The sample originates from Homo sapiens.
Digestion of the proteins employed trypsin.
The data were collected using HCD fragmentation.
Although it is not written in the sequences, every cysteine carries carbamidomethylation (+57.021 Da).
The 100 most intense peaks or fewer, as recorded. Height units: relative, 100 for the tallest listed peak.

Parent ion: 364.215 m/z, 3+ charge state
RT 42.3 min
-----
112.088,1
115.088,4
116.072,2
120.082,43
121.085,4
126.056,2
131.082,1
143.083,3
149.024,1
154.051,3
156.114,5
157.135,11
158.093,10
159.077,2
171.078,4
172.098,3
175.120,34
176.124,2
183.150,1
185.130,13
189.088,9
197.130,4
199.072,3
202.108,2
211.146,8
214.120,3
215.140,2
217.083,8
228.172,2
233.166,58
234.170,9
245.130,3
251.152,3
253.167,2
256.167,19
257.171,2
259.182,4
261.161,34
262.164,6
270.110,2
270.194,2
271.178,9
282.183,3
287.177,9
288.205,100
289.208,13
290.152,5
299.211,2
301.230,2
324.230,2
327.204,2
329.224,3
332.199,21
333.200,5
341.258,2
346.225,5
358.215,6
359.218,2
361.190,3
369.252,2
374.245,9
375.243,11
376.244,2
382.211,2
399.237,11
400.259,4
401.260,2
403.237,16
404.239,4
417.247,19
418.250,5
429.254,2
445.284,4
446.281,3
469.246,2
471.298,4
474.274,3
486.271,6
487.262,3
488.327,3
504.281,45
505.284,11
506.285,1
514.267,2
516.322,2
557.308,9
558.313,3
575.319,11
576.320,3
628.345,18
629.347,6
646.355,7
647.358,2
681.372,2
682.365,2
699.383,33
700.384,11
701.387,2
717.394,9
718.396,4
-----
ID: IFIAAASEIR
Probability: 0.99
Alternative assignments: none
Monoisotopic mass: 1089.6182 Da | Backbone bonds with an ion: 8 of 9 | Taxon: Homo sapiens | Observed mass: 1089.623 Da | Residues whose order the peaks leave open: I1-F2
Peak assignments: 112.088 = imm. R-NH3 | 115.088 = int(AA-CO) | 120.082 = imm. F | 121.085 = imm. F iso1 | 131.082 = int(AS-CO) | 143.083 = int(AA) | 157.135 = int(IA-CO) | 158.093 = y1-NH3+ | 159.077 = int(AS) | 175.120 = y1+ | 176.124 = y1+ iso1 | 185.130 = int(IA) | 189.088 = int(SE-CO) | 199.072 = int(SE-H2O) | 214.120 = int(AAA) | 217.083 = int(SE) | 233.166 = a2+ | 234.170 = a2+ iso1 | 256.167 = int(IAA) | 257.171 = int(IAA) iso1 | 261.161 = b2+ | 262.164 = b2+ iso1 | 270.194 = y2-H2O+ | 271.178 = y2-NH3+ | 288.205 = y2+ | 289.208 = y2+ iso1 | 327.204 = int(IAAA) | 332.199 = int(FIA) | 333.200 = int(FIA) iso1 | 358.215 = precursor-H2O+++ | 374.245 = b3+ | 399.237 = y3-H2O+ | 403.237 = int(FIAA) | 404.239 = int(FIAA) iso1 | 417.247 = y3+ | 418.250 = y3+ iso1 | 445.284 = b4+ | 486.271 = y4-H2O+ | 488.327 = a5+ | 504.281 = y4+ | 505.284 = y4+ iso1 | 506.285 = y4+ iso2 | 516.322 = b5+ | 557.308 = y5-H2O+ | 558.313 = y5-H2O+ iso1 | 575.319 = y5+ | 576.320 = y5+ iso1 | 628.345 = y6-H2O+ | 629.347 = y6-H2O+ iso1 | 646.355 = y6+ | 647.358 = y6+ iso1 | 699.383 = y7-H2O+ | 700.384 = y7-H2O+ iso1 | 701.387 = y7-H2O+ iso2 | 717.394 = y7+ | 718.396 = y7+ iso1